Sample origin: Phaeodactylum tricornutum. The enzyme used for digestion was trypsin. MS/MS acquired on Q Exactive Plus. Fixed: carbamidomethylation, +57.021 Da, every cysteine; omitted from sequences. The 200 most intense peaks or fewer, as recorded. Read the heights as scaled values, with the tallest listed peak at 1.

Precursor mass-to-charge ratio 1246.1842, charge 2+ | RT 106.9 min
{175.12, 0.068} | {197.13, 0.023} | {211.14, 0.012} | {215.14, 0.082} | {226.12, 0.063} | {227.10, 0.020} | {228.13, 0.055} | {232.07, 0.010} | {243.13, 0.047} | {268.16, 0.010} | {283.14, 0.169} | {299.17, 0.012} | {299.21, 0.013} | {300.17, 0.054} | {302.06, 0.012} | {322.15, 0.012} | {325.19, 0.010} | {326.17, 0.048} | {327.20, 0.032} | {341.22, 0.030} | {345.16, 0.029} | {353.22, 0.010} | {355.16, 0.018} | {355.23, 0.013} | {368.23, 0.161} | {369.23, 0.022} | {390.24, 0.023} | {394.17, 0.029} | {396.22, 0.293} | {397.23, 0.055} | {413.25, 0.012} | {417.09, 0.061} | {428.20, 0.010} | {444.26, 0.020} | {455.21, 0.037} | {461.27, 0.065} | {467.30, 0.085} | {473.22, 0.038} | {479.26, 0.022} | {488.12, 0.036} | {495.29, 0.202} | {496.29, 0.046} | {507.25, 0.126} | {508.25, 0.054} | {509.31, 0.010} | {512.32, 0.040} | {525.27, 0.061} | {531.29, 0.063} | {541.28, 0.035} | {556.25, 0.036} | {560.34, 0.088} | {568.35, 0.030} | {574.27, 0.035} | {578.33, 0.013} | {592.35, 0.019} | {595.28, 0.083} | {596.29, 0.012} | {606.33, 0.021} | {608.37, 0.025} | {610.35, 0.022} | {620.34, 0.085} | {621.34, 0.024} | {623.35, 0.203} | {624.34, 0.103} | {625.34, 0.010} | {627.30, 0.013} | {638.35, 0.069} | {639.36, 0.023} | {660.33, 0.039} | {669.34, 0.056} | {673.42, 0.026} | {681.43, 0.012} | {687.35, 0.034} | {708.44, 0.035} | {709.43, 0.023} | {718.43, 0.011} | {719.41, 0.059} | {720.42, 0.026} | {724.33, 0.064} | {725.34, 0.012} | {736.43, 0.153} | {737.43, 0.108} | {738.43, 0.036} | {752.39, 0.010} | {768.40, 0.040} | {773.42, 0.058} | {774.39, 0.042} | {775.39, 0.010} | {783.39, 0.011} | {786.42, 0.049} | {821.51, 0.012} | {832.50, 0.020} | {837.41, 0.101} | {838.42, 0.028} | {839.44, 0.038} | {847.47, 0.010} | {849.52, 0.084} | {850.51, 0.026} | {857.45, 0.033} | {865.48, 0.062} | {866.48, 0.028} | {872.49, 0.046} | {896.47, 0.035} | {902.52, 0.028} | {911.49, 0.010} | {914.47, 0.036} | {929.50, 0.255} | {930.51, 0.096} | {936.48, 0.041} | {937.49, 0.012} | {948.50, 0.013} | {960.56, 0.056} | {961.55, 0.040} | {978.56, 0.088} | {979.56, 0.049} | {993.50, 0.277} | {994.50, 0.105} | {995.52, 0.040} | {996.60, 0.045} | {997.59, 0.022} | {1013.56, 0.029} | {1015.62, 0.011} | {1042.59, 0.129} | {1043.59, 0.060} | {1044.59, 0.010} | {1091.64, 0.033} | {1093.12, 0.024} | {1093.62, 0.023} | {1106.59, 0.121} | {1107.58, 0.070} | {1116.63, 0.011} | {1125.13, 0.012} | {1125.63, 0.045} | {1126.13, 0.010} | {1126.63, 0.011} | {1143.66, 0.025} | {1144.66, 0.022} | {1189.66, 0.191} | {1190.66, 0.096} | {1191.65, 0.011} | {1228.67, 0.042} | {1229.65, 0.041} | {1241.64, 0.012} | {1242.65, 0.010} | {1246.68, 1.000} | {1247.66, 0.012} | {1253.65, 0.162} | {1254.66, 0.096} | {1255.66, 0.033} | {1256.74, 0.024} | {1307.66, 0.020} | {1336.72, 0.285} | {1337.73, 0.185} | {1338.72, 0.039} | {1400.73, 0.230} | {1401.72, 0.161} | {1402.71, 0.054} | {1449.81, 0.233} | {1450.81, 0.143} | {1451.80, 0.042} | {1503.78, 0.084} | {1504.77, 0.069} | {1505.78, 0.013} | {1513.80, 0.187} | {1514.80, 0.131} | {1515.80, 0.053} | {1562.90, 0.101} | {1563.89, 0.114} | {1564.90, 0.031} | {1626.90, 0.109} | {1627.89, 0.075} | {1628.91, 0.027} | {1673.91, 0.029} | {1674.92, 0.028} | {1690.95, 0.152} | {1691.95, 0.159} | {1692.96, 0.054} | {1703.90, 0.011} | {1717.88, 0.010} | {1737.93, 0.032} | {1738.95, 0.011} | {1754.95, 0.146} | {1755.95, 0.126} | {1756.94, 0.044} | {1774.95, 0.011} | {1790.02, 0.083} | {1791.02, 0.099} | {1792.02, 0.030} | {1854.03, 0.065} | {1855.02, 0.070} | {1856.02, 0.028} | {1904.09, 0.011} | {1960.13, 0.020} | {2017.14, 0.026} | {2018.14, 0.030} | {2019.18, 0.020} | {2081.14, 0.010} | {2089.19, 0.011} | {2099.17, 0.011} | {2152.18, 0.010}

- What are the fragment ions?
  175.12 = y1, 215.14 = a2, 226.12 = internal-PAG, 228.13 = internal-GGL, 243.13 = b2, 283.14 = internal-PAGG, 299.17 = internal-AGGL, 322.15 = y2, 327.20 = internal-GGLV, 341.22 = internal-LVQ, 355.23 = internal-QLL, 396.22 = internal-PAGGL, 397.23 = internal-PAGGL+i, 444.26 = y4-CH4SO, 495.29 = internal-PAGGLV, 496.29 = internal-PAGGLV+i, 507.25 = b6-H2O, 508.25 = b6-H2O+i, 525.27 = b6, 531.29 = y5-CH4SO, 595.28 = y5, 596.29 = y5+i, 610.35 = a7, 620.34 = b7-H2O, 621.34 = b7-H2O+i, 638.35 = b7, 639.36 = b7+i, 660.33 = y6-CH4SO, 719.41 = b8-H2O, 720.42 = b8-H2O+i, 724.33 = y6, 725.34 = y6+i, 737.43 = b8, 738.43 = b8+i, 773.42 = y7-CH4SO, 837.41 = y7, 838.42 = y7+i, 847.47 = b9-H2O, 865.48 = b9, 866.48 = b9+i, 872.49 = y8-CH4SO, 929.50 = y9-CH4SO, 930.51 = y9-CH4SO+i, 936.48 = y8, 937.49 = y8+i, 960.56 = b10-H2O, 978.56 = b10, 979.56 = b10+i, 993.50 = y9, 994.50 = y9+i, 995.52 = y9+2i, 1042.59 = y10-CH4SO, 1043.59 = y10-CH4SO+i, 1044.59 = y10-CH4SO+2i, 1091.64 = b11, 1093.12 = y21-CH4SO^2, 1093.62 = y21-CH4SO^2+i, 1106.59 = y10, 1107.58 = y10+i, 1125.13 = y21^2, 1189.66 = y11-CH4SO, 1190.66 = y11-CH4SO+i, 1253.65 = y11, 1254.66 = y11+i, 1255.66 = y11+2i, 1336.72 = y12-CH4SO, 1337.73 = y12-CH4SO+i, 1338.72 = y12-CH4SO+2i, 1400.73 = y12, 1401.72 = y12+i, 1449.81 = y13-CH4SO, 1450.81 = y13-CH4SO+i, 1513.80 = y13, 1514.80 = y13+i, 1515.80 = y13+2i, 1562.90 = y14-CH4SO, 1563.89 = y14-CH4SO+i, 1564.90 = y14-CH4SO+2i, 1626.90 = y14, 1627.89 = y14+i, 1628.91 = y14+2i, 1690.95 = y15-CH4SO, 1691.95 = y15-CH4SO+i, 1692.96 = y15-CH4SO+2i, 1737.93 = y15-NH3, 1738.95 = y15-NH3+i, 1754.95 = y15, 1755.95 = y15+i, 1790.02 = y16-CH4SO, 1791.02 = y16-CH4SO+i, 1792.02 = y16-CH4SO+2i, 1854.03 = y16, 1855.02 = y16+i, 1856.02 = y16+2i, 1960.13 = y18-CH4SO, 2017.14 = y19-CH4SO, 2018.14 = y19-CH4SO+i, 2081.14 = y19, 2152.18 = y20

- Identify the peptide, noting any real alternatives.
  EIPAGGLVQLLFFIGVLESSVM[+15.9949]R
Conf.: firm
Next best: none in contention

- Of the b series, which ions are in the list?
  b2, b6, b7, b8, b9, b10 and b11.

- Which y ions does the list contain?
  y1, y2, y5, y6, y7, y8, y9, y10, y11, y12, y13, y14, y15, y16, y19, y20 and y21.

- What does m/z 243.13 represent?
  Ion: b2. m/z: 243.13. Corresponds to the first 2 residues (EI), charge 1+.